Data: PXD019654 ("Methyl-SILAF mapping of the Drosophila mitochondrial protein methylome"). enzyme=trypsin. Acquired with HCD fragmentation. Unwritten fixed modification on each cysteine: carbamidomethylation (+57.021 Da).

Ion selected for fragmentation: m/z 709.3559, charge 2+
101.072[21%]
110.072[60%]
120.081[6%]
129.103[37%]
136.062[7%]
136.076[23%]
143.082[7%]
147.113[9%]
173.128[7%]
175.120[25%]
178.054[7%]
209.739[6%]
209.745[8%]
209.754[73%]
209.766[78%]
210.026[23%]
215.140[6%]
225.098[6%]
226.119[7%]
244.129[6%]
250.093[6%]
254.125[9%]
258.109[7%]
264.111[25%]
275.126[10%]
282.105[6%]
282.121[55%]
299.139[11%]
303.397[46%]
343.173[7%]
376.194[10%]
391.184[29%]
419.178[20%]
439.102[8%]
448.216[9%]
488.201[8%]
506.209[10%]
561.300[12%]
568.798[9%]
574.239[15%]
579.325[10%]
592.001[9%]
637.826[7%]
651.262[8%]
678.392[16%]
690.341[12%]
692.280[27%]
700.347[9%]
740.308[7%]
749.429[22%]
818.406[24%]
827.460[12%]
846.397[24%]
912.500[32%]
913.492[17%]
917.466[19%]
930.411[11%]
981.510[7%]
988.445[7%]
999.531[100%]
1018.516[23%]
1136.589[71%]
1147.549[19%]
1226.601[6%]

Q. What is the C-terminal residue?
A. Arginine [R].

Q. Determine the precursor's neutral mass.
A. A neutral mass of 1416.697 Da follows from (m/z − 1.00728) × 2.

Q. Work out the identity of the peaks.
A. 110.072 = imm H, 120.081 = imm F, 136.076 = imm Y, 175.120 = y1, 225.098 = internal HS, 254.125 = a3, 264.111 = b3-H2O, 275.126 = internal HH, 282.121 = b3, 391.184 = a4, 419.178 = b4, 488.201 = b5-H2O, 506.209 = b5, 568.798 = y10++, 579.325 = y5, 651.262 = b6-H2O, 678.392 = y6, 700.347 = precursor-H2O++, 740.308 = b7, 749.429 = y7, 912.500 = y8, 981.510 = y9-H2O, 999.531 = y9, 1136.589 = y10

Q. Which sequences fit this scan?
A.
1) SGHHSYAVAFVSR [firm]

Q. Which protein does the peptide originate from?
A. Alpha-galactosidase (CT24026, Q7K127), residues 343 to 355.

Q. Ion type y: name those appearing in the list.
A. y1, y5, y6, y7, y8, y9 and y10.

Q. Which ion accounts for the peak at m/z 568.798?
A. m/z 568.798 is y10++: the last 10 residues (HSYAVAFVSR), charge 2+.

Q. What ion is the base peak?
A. The m/z 999.531 peak is y9, meaning the last 9 residues (SYAVAFVSR), charge 1+.